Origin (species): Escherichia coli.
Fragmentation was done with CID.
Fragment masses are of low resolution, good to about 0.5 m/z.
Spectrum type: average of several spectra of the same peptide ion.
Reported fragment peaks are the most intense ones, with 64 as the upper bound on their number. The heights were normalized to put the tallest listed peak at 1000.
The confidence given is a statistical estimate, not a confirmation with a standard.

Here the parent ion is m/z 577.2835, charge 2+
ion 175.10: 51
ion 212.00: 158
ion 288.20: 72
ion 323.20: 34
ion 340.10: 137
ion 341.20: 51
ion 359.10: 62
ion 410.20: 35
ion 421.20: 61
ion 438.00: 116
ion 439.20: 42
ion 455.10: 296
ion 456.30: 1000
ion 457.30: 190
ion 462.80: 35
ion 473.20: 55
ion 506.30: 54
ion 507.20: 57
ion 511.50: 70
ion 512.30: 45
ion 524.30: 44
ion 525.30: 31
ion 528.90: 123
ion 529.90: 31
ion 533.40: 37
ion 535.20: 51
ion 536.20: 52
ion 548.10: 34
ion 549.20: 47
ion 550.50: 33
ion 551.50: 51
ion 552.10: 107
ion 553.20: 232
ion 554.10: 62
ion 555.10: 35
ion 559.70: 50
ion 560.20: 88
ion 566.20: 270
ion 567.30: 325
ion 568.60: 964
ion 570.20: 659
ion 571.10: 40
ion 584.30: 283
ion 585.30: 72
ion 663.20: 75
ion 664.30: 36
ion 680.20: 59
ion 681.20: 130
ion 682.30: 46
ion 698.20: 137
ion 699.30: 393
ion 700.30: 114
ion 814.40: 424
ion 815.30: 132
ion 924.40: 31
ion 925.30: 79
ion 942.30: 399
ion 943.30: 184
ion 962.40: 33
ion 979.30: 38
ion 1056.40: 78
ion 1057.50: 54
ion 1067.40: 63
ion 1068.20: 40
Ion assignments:
m/z 175.10: y1+
m/z 212.00: b2+
m/z 288.20: y2+
m/z 323.20: b3-NH3+
m/z 340.10: b3+
m/z 359.10: y3+
m/z 438.00: b4-NH3+
m/z 455.10: b4+
m/z 456.30: y4+
m/z 457.30: y4+ isotope
m/z 528.90: y9++
m/z 552.10: b5-H2O+
m/z 553.20: b5-NH3+
m/z 554.10: b5-NH3+ isotope
m/z 567.30: y5-NH3+
m/z 568.60: precursor-H2O++
m/z 570.20: b5+
m/z 571.10: b5+ isotope
m/z 584.30: y5+
m/z 585.30: y5+ isotope
m/z 680.20: b6-H2O+
m/z 681.20: b6-NH3+
m/z 698.20: b6+
m/z 699.30: y6+
m/z 700.30: y6+ isotope
m/z 814.40: y7+
m/z 815.30: y7+ isotope
m/z 924.40: y8-H2O+
m/z 925.30: y8-NH3+
m/z 942.30: y8+
m/z 943.30: y8+ isotope
m/z 962.40: b9-NH3+
m/z 979.30: b9+
m/z 1056.40: y9+
m/z 1057.50: y9+ isotope
Candidate peptides:
1) PNQDDQPALR, probability 99%
Modified residues: none; Calculated monoisotopic mass: 1152.5523 Da; Share of listed intensity explained: 82%; Bond coverage: 9 of 9; Protein match: Universal stress protein E (uspE, P0AAC0); Location: 13-22; Residues the ladder does not order: none